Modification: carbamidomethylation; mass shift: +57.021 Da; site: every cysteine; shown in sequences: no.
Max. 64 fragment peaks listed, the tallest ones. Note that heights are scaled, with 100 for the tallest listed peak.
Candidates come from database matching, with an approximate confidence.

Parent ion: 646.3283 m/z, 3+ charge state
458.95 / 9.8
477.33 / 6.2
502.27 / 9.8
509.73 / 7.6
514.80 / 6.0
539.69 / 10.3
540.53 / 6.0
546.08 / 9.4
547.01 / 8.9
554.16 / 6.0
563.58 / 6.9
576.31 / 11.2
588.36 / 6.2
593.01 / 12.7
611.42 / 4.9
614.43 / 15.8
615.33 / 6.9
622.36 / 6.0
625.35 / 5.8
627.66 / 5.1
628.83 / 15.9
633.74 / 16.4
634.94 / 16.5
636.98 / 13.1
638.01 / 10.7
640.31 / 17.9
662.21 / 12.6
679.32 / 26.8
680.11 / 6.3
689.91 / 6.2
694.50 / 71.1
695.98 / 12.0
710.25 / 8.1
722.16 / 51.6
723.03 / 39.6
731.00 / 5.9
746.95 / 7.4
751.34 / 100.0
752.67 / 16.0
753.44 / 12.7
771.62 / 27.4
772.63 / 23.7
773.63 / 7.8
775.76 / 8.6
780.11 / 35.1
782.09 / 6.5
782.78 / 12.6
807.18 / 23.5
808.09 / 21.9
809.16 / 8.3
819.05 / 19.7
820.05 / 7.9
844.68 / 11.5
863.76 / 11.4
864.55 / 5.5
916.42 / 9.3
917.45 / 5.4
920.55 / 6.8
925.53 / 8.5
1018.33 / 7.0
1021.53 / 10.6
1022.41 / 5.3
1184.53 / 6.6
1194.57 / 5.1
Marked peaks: 477.33 [y5]; 640.31 [y6 +Y]; 916.42 [y8 +YL]; 458.95 [y8++]; 614.43 [y11++ +PTL]; 695.98 [y12++ +Y]; 710.25 [b6]; 807.18 [b7 +P]; 1021.53 [b9 +TL]; 1184.53 [b10 +Y]; 593.01 [b10++]; 731.00 [b12++ +LY]; 622.36 [y6-H2O]; 502.27 [b9-H2O++]; 722.16 [b12-H2O++]; 917.45 [y8 iso1]; 1022.41 [b9 iso1]
Peptide call: FDVQGYPTLYLYTATGK, probability 0.99
Modifications: none; Error: +0.6 ppm; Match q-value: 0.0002; Neutral mass: 1935.963 Da

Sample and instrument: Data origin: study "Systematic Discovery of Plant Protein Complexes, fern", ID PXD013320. Origin (species): Ceratopteris richardii. The digestion used trypsin. Spectra from Orbitrap Fusion. Fragments were measured at unit resolution, so match them within 0.5 m/z.